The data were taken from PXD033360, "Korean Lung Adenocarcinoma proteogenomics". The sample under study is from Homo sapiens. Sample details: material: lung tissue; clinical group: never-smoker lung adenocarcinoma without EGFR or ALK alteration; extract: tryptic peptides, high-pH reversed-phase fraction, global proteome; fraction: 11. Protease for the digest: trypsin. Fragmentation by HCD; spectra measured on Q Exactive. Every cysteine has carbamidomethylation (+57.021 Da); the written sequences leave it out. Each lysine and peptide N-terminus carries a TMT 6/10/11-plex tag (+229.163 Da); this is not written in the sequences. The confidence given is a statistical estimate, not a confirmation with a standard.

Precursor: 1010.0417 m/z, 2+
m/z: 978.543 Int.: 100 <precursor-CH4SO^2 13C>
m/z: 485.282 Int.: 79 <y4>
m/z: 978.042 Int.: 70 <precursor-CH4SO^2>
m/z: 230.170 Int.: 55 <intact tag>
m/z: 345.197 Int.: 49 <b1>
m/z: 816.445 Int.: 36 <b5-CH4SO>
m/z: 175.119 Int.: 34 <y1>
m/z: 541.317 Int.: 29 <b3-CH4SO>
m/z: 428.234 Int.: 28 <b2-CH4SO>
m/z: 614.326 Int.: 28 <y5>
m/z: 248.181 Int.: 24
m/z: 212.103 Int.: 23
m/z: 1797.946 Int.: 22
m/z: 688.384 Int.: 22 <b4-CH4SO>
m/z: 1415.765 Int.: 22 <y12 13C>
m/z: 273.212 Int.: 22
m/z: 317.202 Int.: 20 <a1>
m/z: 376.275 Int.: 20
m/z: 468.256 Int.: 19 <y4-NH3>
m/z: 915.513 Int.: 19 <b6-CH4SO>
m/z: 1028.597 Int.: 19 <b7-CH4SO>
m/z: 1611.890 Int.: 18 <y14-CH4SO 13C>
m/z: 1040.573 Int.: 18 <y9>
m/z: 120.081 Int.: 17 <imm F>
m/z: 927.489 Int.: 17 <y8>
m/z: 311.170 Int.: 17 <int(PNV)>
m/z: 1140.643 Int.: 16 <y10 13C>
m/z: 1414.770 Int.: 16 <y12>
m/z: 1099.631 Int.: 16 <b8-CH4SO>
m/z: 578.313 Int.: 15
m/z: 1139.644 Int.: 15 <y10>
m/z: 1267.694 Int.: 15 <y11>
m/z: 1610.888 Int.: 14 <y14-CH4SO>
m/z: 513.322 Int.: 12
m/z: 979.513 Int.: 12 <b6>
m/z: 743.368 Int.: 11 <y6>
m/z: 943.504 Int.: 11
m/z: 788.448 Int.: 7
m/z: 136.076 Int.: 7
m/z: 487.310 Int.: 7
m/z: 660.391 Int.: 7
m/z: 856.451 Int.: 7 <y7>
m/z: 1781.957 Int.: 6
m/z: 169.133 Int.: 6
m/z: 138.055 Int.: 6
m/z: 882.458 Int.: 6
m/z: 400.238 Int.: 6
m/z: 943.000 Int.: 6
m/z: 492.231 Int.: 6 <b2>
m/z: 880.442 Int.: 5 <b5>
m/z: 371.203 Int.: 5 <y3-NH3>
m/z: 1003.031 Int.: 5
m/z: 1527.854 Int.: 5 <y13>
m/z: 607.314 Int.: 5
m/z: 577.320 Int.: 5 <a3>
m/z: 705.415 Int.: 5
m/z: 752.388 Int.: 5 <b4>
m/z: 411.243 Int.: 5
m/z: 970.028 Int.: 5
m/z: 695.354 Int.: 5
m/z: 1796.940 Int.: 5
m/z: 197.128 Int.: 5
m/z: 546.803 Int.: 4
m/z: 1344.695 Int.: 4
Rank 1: DM[Oxidation]LFQVLALEEPNVR
Assignment confidence: 99%
Chemical formula: C87[13C]4H148N21[15N]O27S
Calculated monoisotopic mass: 2018.0710 Da
Error: -1.0 ppm
Matched intensity: 77%
Bonds covered: 12 of 14
Protein: Sepiapterin reductase (SPR, P35270)
Protein positions: 178-192
Order not fixed by the main ion series: P12-V14